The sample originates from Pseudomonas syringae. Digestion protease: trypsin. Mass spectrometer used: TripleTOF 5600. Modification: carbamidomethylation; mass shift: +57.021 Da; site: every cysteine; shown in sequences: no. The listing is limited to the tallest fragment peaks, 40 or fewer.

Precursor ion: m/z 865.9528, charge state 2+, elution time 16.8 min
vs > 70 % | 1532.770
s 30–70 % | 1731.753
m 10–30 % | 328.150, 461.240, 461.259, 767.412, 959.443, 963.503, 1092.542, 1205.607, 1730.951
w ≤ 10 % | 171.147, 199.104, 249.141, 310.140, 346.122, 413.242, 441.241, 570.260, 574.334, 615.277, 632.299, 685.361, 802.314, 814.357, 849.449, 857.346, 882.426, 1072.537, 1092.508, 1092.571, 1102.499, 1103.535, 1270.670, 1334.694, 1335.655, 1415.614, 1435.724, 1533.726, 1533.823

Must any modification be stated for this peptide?
Modifications to report: none.

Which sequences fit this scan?
VVPTEIENFQIWQK - fairly confident

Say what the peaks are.
| m/z | ion |
|---|---|
| 1532.770 | y12 |
| 1092.542 | y8 |
| 963.503 | y7 |
| 328.150 | internal PTE |
| 685.361 | y5-NH3 |
| 574.334 | y4 |
| 310.140 | internal PTE-H2O |
| 1435.724 | y11 |
| 1270.670 | b11 |
| 171.147 | a2 |

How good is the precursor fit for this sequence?
We calculate m/z 865.9592, so the error is -7.4 ppm.

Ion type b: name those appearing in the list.
b11.

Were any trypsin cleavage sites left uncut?
The peptide contains none.

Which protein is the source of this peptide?
DUF4440 domain-containing protein (IV01_14950, A0A085VH41), residues 116 to 129 (shared; other genes: 6).